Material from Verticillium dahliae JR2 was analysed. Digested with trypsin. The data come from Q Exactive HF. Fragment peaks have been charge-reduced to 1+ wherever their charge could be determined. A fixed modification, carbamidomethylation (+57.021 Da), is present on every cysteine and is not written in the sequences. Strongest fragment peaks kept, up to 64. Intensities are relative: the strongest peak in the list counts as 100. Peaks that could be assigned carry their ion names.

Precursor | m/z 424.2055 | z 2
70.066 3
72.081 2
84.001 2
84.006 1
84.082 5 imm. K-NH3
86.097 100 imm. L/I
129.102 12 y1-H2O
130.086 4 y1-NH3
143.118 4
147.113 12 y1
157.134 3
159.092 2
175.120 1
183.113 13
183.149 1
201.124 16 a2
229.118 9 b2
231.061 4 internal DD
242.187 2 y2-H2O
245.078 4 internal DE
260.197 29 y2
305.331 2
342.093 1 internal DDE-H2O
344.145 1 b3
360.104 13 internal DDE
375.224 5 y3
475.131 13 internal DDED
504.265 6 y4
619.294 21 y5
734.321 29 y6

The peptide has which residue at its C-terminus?
Lysine, symbol K.

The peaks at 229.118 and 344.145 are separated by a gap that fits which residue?
Difference 115.027, in line with aspartate (D) (residue mass 115.027).

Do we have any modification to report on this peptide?
No.

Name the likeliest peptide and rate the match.
LDDEDLK - 99%

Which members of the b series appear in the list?
b2 and b3.

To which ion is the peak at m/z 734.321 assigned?
m/z 734.321: y6, the last 6 residues (DDEDLK), charge 1+.

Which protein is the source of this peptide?
NADP-dependent oxidoreductase domain-containing protein (BJF96_g9469, A0A2J8DSQ4), residues 273 to 279.